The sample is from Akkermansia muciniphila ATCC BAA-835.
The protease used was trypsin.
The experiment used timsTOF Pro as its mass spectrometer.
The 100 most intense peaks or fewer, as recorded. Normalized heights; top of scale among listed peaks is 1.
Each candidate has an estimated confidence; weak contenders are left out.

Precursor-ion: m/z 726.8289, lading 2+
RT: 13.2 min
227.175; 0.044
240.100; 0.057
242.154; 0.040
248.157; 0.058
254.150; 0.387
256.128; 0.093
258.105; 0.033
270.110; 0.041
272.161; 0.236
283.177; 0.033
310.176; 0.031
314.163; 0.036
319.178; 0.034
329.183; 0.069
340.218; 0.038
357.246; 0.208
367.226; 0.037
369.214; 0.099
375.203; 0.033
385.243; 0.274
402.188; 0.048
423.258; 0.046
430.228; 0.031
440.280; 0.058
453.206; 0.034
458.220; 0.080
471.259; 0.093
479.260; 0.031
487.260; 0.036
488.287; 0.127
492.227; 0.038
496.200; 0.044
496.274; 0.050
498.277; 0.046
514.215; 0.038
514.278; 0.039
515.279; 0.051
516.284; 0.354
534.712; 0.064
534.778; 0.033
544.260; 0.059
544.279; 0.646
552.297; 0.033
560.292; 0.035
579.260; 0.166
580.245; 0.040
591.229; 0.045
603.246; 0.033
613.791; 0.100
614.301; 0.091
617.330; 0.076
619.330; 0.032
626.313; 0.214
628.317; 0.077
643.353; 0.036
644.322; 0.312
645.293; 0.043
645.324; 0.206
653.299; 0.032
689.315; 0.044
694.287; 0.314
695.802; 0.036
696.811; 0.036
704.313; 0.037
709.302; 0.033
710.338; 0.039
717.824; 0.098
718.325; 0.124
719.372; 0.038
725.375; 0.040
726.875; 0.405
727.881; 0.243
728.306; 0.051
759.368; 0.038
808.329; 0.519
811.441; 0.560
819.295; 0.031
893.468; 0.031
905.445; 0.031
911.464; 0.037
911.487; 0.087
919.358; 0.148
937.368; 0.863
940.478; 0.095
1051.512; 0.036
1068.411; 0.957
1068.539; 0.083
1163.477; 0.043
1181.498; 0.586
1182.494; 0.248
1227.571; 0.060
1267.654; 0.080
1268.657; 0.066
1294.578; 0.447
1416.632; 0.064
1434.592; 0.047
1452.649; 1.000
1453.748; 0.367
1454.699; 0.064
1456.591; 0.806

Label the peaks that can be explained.
227.175 (internal LL); 248.157 (y2); 254.150 (b3-H2O); 272.161 (b3); 357.246 (a4); 385.243 (b4); 487.260 (internal LLME); 488.287 (a5); 492.227 (y4); 498.277 (b5-H2O); 516.284 (b5); 534.712 (y9(2+)); 579.260 (y5); 689.315 (y12-H2O(2+)); 694.287 (y6); 717.824 (precursor-H2O(2+)); 718.325 (precursor-H2O(2+)+i); 759.368 (b7); 808.329 (y7); 919.358 (y8-H2O); 937.368 (y8); 1068.411 (y9); 1163.477 (y10-H2O); 1181.498 (y10); 1182.494 (y10+i); 1294.578 (y11); 1452.649 (precursor)

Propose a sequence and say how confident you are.
- GTLLMENDSDETK (confidence 99%)

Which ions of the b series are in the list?
b3, b4, b5 and b7.

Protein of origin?
UTP--glucose-1-phosphate uridylyltransferase (Amuc_1741, B2UMK3), residues 439 to 451.